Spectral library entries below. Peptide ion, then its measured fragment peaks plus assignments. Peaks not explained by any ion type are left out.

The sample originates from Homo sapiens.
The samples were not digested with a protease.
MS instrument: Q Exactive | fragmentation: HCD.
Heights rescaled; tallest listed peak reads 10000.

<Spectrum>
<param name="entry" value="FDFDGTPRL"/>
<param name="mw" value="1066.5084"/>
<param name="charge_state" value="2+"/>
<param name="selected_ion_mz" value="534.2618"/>
<Mz>86.097 120.081 132.102 159.077 235.107 263.103 368.228 385.256 486.304 525.318 543.325 640.341 658.352 787.408 805.420 902.433 920.449</Mz>
<i>2888 10000 847 376 2986 3789 377 1255 388 395 3840 287 3025 213 3989 549 1764</i>
<ann>"imm L/I" "imm F" "y1" "internal-GT" "a2" "b2" "y3-NH3" "y3" "y4" "y5-H2O" "y5" "y6-H2O" "y6" "y7-H2O" "y7" "y8-H2O" "y8"</ann>
</Spectrum>
Probability correct: 99%

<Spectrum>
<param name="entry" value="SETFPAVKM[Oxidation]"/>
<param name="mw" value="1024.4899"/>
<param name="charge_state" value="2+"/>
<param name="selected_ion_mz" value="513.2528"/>
<Mz>72.081 74.061 84.045 84.081 102.055 104.053 120.081 166.053 169.097 189.087 217.082 221.128 228.170 249.123 268.165 281.157 294.148 300.119 318.129 393.217 396.261 447.186 464.253 497.309 561.307 708.374 809.419</Mz>
<i>2505 733 945 1636 1052 3140 2539 1304 1381 4661 6299 1892 807 819 1560 1562 3066 3711 2820 914 1288 948 620 1398 10000 1626 1914</i>
<ann>"imm V" "imm T" "imm E-H2O" "imm K-NH3" "imm E" "imm M" "imm F" "y1" "internal-PA" "a2" "b2" "internal-TF-CO" "internal-VK" "internal-TF" "internal-PAV" "y5^2" "y2" "b3-H2O" "b3" "y3" "internal-PAVK" "b4-H2O" "y4" "y5-CH4SO" "y5" "y6" "y7"</ann>
</Spectrum>
Probability correct: 99%

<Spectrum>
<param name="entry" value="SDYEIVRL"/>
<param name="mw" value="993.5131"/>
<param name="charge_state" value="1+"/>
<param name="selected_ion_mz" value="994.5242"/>
<Mz>72.081 86.097 136.076 243.134 288.200 293.113 366.129 387.274 406.196 495.173 500.355 590.251 608.255 689.312 707.321 792.460 846.391 863.426</Mz>
<i>390 852 835 321 261 411 268 319 246 1595 1388 289 1098 227 390 10000 258 1007</i>
<ann>"imm V" "imm L/I" "imm Y" "internal-EI" "y2" "internal-YE" "b3" "y3" "internal-YEI" "b4" "y4" "b5-H2O" "b5" "b6-H2O" "b6" "y6" "b7-NH3" "b7"</ann>
</Spectrum>
Probability correct: 99%

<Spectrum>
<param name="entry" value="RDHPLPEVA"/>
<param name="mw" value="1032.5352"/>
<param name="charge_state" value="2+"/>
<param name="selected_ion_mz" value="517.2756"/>
<Mz>72.082 84.045 86.097 90.056 102.055 189.124 199.108 227.103 272.136 310.169 326.171 358.695 397.209 409.190 415.219 423.217 437.240 472.750 506.247 508.270 591.336 602.306 619.331 625.356 817.429 845.425</Mz>
<i>2463 180 892 216 101 1448 707 5215 594 993 3069 270 317 1635 3953 3706 220 669 200 193 2559 108 10000 212 249 2363</i>
<ann>"imm V" "imm E-H2O" "imm L/I" "y1" "imm E" "y2" "internal-PE-CO" "internal-PE" "b2" "b5^2" "internal-PEV" "b6^2" "y4-H2O" "b3" "y4" "b7^2" "internal-PLPE" "b8^2" "b4" "parent-H2O^2" "a5" "b5-NH3" "b5" "y6" "a7" "b7"</ann>
</Spectrum>
Probability correct: 99%

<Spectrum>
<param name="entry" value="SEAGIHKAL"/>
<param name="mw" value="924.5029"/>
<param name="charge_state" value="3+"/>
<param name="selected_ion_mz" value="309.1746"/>
<Mz>84.045 84.081 86.097 102.055 110.072 132.102 189.087 203.140 217.082 234.650 319.703 331.234 355.221 379.209 410.738 468.295 638.402</Mz>
<i>950 1477 10000 997 1788 1428 2435 263 812 477 864 602 1967 269 859 1196 292</i>
<ann>"imm E-H2O" "imm K-NH3" "imm L/I" "imm E" "imm H" "y1" "a2" "y2" "b2" "y4^2" "y6^2" "y3" "y7^2" "internal-AGIH" "y8-H2O^2" "y4" "y6"</ann>
</Spectrum>
Probability correct: 99%